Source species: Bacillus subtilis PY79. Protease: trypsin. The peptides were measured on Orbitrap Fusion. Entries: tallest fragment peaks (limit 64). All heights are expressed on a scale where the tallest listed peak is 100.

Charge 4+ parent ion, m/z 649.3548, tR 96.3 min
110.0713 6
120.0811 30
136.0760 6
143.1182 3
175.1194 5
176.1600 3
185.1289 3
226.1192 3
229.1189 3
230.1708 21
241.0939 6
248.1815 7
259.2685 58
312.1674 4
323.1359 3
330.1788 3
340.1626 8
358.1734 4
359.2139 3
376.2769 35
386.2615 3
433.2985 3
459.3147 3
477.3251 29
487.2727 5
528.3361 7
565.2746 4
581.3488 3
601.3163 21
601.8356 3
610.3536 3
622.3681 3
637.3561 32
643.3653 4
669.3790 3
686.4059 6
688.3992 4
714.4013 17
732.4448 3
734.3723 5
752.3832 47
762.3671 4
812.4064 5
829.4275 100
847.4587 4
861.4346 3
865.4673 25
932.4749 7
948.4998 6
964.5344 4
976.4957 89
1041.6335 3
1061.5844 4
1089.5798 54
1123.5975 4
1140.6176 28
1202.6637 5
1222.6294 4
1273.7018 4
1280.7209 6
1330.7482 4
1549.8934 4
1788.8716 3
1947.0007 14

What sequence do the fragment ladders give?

Precursor m/z 649.3548 at 4+ works out to 2593.390 Da neutral mass.

Beginning at water plus a proton (19.018), read the y ions from the C-terminus:
y1 376.2769: +357.2591 = K(+229.16)
y2 477.3251: +101.0482 = T
y3 637.3561: +160.0310 = C(+57.02)
y4 752.3832: +115.0271 = D
y5 865.4673: +113.0841 = L/I
y6 964.5344: +99.0671 = V
y(n) 1222.6294: +258.0950 = maybe E + E
How far from the last y ion to MH+? 1371.77 = an unresolved gap

b series read N-terminus first; origin at a proton (1.007):
b1 359.2139: +358.2066 = E with the terminal +229.16
b2 487.2727: +128.0588 = Q
b3 601.3163: +114.0436 = N
b4 714.4013: +113.0850 = L/I
b5 829.4275: +115.0262 = D
b6 976.4957: +147.0682 = F
b7 1089.5798: +113.0841 = L/I
b8 1202.6637: +113.0839 = L/I
b9 1273.7018: +71.0381 = A

From b 1273.7018, y 1222.6294 and the neutral mass: 99.07 = V

Putting the steps together: (+229.16)-EQNLDFLLAV<258.0950>VLDC(+57.02)TK(+229.16). This is not a full sequence. Mass does not tell L from I, so L stands for either.

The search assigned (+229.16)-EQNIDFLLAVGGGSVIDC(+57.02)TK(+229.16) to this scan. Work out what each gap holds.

258.0950 Da is GGGS, whose residues add up to 258.096.
Whole peptide: calculated 2593.383 Da, measured 2593.390.

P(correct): 99%
Peak annotations: 120.0811: immonium F; 185.1289: internal LA; 229.1189: internal ID; 230.1708: cleaved tag; 359.2139: b1; 376.2769: y1; 459.3147: y2-18; 477.3251: y2; 487.2727: b2; 601.3163: b3; 637.3561: y3; 686.4059: a4; 714.4013: b4; 734.3723: y4-18; 752.3832: y4; 812.4064: b5-17; 829.4275: b5; 847.4587: y5-18; 865.4673: y5; 948.4998: a6; 964.5344: y6; 976.4957: b6; 1061.5844: a7; 1089.5798: b7; 1202.6637: b8; 1222.6294: y10; 1273.7018: b9